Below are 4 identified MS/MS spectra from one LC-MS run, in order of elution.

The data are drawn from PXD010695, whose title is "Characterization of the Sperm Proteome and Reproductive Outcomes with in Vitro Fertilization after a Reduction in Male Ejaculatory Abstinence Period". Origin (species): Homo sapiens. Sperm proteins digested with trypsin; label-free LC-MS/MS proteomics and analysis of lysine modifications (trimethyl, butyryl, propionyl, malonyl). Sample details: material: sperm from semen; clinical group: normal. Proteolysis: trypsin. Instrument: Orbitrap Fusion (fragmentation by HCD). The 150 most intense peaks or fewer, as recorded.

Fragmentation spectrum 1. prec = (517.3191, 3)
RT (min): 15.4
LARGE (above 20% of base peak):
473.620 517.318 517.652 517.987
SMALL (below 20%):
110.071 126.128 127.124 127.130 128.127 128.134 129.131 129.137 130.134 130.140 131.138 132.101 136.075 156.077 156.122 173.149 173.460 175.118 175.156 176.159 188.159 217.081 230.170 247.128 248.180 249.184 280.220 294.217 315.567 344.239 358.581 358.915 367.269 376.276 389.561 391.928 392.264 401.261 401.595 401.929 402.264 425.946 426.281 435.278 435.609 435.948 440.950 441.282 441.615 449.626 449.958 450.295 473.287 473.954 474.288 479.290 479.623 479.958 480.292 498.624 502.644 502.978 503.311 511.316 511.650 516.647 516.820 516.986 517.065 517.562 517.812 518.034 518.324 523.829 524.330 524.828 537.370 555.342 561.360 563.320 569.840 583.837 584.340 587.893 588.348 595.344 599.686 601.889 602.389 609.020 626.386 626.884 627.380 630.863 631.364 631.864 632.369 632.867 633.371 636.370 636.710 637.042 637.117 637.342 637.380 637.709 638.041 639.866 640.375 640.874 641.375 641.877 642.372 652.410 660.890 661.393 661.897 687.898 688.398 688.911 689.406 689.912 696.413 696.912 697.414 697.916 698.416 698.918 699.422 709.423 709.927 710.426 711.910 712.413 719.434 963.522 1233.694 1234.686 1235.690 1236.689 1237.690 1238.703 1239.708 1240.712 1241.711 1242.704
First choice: (tmt)-K(tmt)K(tmt)EETDL (prob. 90%)
Precursor error: +1.5 ppm
Explained intensity: 51%
Assignments: 126.13 (tag reporter), 127.12 (tag reporter), 127.13 (tag reporter), 128.13 (tag reporter), 128.13 (tag reporter), 129.13 (tag reporter), 129.14 (tag reporter), 130.13 (tag reporter), 130.14 (tag reporter), 131.14 (tag reporter), 132.10 (y1), 230.17 (whole tag), 247.13 (y2), 294.22 (b1^2+), 511.32 (p-H2O^3+), 511.65 (p-H2O^3+ isotope), 517.32 (p^3+), 517.65 (p^3+ isotope), 517.99 (p^3+ 2nd isotope), 518.32 (p^3+ 3rd isotope), 537.37 (b3^2+), 601.89 (b4^2+), 602.39 (b4^2+ isotope), 652.41 (b5^2+), 709.93 (b6^2+), 710.43 (b6^2+ isotope), 963.52 (y6)

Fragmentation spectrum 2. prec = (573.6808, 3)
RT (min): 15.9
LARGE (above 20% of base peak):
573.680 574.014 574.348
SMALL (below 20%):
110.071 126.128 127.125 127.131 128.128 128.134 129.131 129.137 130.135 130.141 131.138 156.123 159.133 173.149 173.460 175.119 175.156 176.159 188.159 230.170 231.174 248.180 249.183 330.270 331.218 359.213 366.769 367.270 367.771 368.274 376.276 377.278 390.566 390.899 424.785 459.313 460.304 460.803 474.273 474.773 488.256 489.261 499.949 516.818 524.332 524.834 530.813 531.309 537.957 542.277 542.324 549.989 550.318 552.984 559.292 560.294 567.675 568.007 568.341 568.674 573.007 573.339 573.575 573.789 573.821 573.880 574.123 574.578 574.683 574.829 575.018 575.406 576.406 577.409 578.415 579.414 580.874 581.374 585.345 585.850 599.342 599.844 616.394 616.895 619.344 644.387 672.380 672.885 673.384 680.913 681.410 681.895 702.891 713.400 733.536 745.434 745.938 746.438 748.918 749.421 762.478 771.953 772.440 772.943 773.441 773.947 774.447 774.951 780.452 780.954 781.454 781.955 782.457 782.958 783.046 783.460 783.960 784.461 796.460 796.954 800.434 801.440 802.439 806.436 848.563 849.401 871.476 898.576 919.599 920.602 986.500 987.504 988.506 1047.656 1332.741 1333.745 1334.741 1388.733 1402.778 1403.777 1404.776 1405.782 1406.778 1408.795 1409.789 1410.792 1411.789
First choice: (tmt)-EEALQADK(tmt)K(tmt) (prob. 99%)
Precursor error: +1.3 ppm
Explained intensity: 41%
Assignments: 126.13 (tag reporter), 127.13 (tag reporter), 127.13 (tag reporter), 128.13 (tag reporter), 128.13 (tag reporter), 129.13 (tag reporter), 129.14 (tag reporter), 130.14 (tag reporter), 130.14 (tag reporter), 131.14 (tag reporter), 230.17 (whole tag), 231.17 (whole tag isotope), 331.22 (a1), 359.21 (b1), 367.27 (y2^2+), 367.77 (y2^2+ isotope), 368.27 (y2^2+ 2nd isotope), 376.28 (y1), 377.28 (y1 isotope), 424.79 (y3^2+), 460.30 (y4^2+), 460.80 (y4^2+ isotope), 488.26 (b2), 489.26 (b2 isotope), 524.33 (y5^2+), 524.83 (y5^2+ isotope), 559.29 (b3), 560.29 (b3 isotope), 567.68 (p-H2O^3+), 568.01 (p-NH3^3+), 568.34 (p-NH3^3+ isotope), 568.67 (p-NH3^3+ 2nd isotope), 573.68 (p^3+), 580.87 (y6^2+), 581.37 (y6^2+ isotope), 616.39 (y7^2+), 616.90 (y7^2+ isotope), 672.38 (b4), 673.38 (b4 isotope), 680.91 (y8^2+), 681.41 (y8^2+ isotope), 733.54 (y2), 772.44 (a5), 773.44 (a5 isotope), 774.45 (a5 2nd isotope), 800.43 (b5), 801.44 (b5 isotope), 802.44 (b5 2nd isotope), 848.56 (y3), 871.48 (b6), 919.60 (y4), 920.60 (y4 isotope), 986.50 (b7), 987.50 (b7 isotope), 988.51 (b7 2nd isotope), 1047.66 (y5)

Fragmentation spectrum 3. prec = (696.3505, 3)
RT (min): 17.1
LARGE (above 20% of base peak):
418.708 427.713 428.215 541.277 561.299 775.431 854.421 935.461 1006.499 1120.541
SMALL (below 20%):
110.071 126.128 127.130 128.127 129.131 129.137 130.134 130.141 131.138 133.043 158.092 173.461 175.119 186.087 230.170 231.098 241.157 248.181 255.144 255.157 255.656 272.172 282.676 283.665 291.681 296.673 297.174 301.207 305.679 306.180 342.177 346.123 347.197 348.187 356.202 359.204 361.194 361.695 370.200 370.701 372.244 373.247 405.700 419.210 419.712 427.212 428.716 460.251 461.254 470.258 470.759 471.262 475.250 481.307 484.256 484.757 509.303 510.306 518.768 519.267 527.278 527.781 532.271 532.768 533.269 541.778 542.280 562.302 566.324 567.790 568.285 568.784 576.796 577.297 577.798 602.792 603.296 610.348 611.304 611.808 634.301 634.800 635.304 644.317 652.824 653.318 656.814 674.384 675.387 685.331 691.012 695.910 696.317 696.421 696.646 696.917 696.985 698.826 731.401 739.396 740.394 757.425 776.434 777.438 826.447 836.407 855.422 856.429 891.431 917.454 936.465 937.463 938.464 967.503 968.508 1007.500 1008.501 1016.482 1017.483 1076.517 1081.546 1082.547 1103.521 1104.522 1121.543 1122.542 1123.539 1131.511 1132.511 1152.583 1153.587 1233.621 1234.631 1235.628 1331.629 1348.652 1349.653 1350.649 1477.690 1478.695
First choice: (tmt)-AAHTEDINAC(cam)TLTTSPR (prob. 99%)
Precursor error: -0.9 ppm
Explained intensity: 85%
Assignments: 110.07 (immonium H), 126.13 (tag reporter), 127.13 (tag reporter), 128.13 (tag reporter), 129.13 (tag reporter), 129.14 (tag reporter), 130.13 (tag reporter), 130.14 (tag reporter), 131.14 (tag reporter), 133.04 (immonium C(cam)), 158.09 (y1-NH3), 175.12 (y1), 186.09 (NA internal), 230.17 (whole tag), 231.10 (TE internal), 255.14 (y2-NH3), 255.16 (b3^2+), 255.66 (b3^2+ isotope), 272.17 (y2), 296.67 (b4-H2O^2+), 297.17 (b4-H2O^2+ isotope), 301.21 (b1), 305.68 (b4^2+), 306.18 (b4^2+ isotope), 342.18 (y3-NH3), 346.12 (TED internal), 359.20 (y3), 361.19 (b5-H2O^2+), 361.70 (b5-H2O^2+ isotope), 370.20 (b5^2+), 370.70 (b5^2+ isotope), 372.24 (b2), 373.25 (b2 isotope), 418.71 (b6-H2O^2+), 419.21 (b6-H2O^2+ isotope), 419.71 (b6-H2O^2+ 2nd isotope), 427.71 (b6^2+), 428.22 (b6^2+ isotope), 428.72 (b6^2+ 2nd isotope), 460.25 (y4), 475.25 (b7-H2O^2+), 481.31 (a3), 484.26 (b7^2+), 484.76 (b7^2+ isotope), 509.30 (b3), 510.31 (b3 isotope), 532.27 (b8-H2O^2+), 532.77 (b8-NH3^2+), 533.27 (b8-NH3^2+ isotope), 541.28 (b8^2+), 541.78 (b8^2+ isotope), 542.28 (b8^2+ 2nd isotope), 561.30 (y5), 562.30 (y5 isotope), 567.79 (b9-H2O^2+), 568.29 (b9-NH3^2+), 568.78 (b9-NH3^2+ isotope), 576.80 (b9^2+), 577.30 (b9^2+ isotope), 577.80 (b9^2+ 2nd isotope), 610.35 (b4), 656.81 (b10^2+), 674.38 (y6), 675.39 (y6 isotope), 698.83 (b11-NH3^2+), 739.40 (b5), 740.39 (b5 isotope), 757.43 (y7-H2O), 775.43 (y7), 776.43 (y7 isotope), 777.44 (y7 2nd isotope), 836.41 (b6-H2O), 854.42 (b6), 855.42 (b6 isotope), 856.43 (b6 2nd isotope), 917.45 (y8-H2O), 935.46 (y8), 936.47 (y8 isotope), 937.46 (y8 2nd isotope), 938.46 (y8 3rd isotope), 967.50 (b7), 968.51 (b7 isotope), 1006.50 (y9), 1007.50 (y9 isotope), 1008.50 (y9 2nd isotope), 1081.55 (b8), 1082.55 (b8 isotope), 1103.52 (y10-NH3), 1104.52 (y10-NH3 isotope), 1120.54 (y10), 1121.54 (y10 isotope), 1122.54 (y10 2nd isotope), 1123.54 (y10 3rd isotope), 1152.58 (b9), 1153.59 (b9 isotope), 1233.62 (y11), 1234.63 (y11 isotope), 1235.63 (y11 2nd isotope), 1331.63 (y12-NH3), 1348.65 (y12), 1349.65 (y12 isotope), 1350.65 (y12 2nd isotope), 1477.69 (y13), 1478.70 (y13 isotope)

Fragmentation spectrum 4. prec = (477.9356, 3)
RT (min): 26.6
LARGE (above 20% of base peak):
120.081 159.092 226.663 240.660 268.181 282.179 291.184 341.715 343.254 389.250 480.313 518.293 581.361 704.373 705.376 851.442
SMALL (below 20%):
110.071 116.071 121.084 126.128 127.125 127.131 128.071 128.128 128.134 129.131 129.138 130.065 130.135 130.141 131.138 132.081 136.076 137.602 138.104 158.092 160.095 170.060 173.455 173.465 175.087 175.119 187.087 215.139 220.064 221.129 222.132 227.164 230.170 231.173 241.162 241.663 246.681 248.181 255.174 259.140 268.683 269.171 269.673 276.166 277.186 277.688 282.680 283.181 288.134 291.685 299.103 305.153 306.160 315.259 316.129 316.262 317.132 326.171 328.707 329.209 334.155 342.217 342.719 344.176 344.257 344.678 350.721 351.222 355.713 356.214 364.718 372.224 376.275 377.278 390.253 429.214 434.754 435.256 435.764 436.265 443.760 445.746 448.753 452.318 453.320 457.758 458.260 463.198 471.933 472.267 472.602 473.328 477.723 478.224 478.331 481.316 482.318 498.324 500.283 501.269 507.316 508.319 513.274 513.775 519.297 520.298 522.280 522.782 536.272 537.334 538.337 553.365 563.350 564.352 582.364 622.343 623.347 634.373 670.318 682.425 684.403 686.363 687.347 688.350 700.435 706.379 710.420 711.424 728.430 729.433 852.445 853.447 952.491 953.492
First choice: (tmt)-IHTFWEITR (prob. 99%)
Precursor error: -1.6 ppm
Explained intensity: 76%
Assignments: 110.07 (immonium H), 120.08 (immonium F), 121.08 (immonium F isotope), 126.13 (tag reporter), 127.13 (tag reporter), 127.13 (tag reporter), 128.13 (tag reporter), 128.13 (tag reporter), 129.13 (tag reporter), 129.14 (tag reporter), 130.14 (tag reporter), 130.14 (tag reporter), 131.14 (tag reporter), 158.09 (y1-NH3), 159.09 (immonium W), 160.10 (immonium W isotope), 175.12 (y1), 215.14 (IT internal), 230.17 (whole tag), 231.17 (whole tag isotope), 240.66 (b2^2+), 241.16 (b2^2+ isotope), 241.66 (b2^2+ 2nd isotope), 259.14 (y2-NH3), 276.17 (y2), 282.18 (b3-H2O^2+), 282.68 (b3-H2O^2+ isotope), 283.18 (b3-H2O^2+ 2nd isotope), 288.13 (WE-CO internal), 291.18 (b3^2+), 291.69 (b3^2+ isotope), 306.16 (FW-CO internal), 315.26 (a1), 316.13 (WE internal), 316.26 (a1 isotope), 317.13 (WE internal isotope), 334.16 (FW internal), 343.25 (b1), 344.18 (y5-NH3^2+), 344.26 (b1 isotope), 344.68 (y5-NH3^2+ isotope), 355.71 (b4-H2O^2+), 356.21 (b4-H2O^2+ isotope), 364.72 (b4^2+), 372.22 (y3-NH3), 389.25 (y3), 390.25 (y3 isotope), 429.21 (WEI internal), 448.75 (b5-H2O^2+), 452.32 (a2), 453.32 (a2 isotope), 457.76 (b5^2+), 458.26 (b5^2+ isotope), 463.20 (FWE internal), 471.93 (p-H2O^3+), 472.27 (p-H2O^3+ isotope), 472.60 (p-H2O^3+ 2nd isotope), 480.31 (b2), 481.32 (b2 isotope), 482.32 (b2 2nd isotope), 500.28 (y4-H2O), 501.27 (y4-NH3), 513.27 (b6-H2O^2+), 513.78 (b6-H2O^2+ isotope), 518.29 (y4), 519.30 (y4 isotope), 520.30 (y4 2nd isotope), 522.28 (b6^2+), 522.78 (b6^2+ isotope), 536.27 (y8-H2O^2+), 553.37 (a3), 563.35 (b3-H2O), 564.35 (b3-H2O isotope), 581.36 (b3), 582.36 (b3 isotope), 686.36 (y5-H2O), 687.35 (y5-NH3), 688.35 (y5-NH3 isotope), 700.44 (a4), 704.37 (y5), 705.38 (y5 isotope), 706.38 (y5 2nd isotope), 710.42 (b4-H2O), 711.42 (b4-H2O isotope), 728.43 (b4), 729.43 (b4 isotope), 851.44 (y6), 852.45 (y6 isotope), 853.45 (y6 2nd isotope), 952.49 (y7), 953.49 (y7 isotope)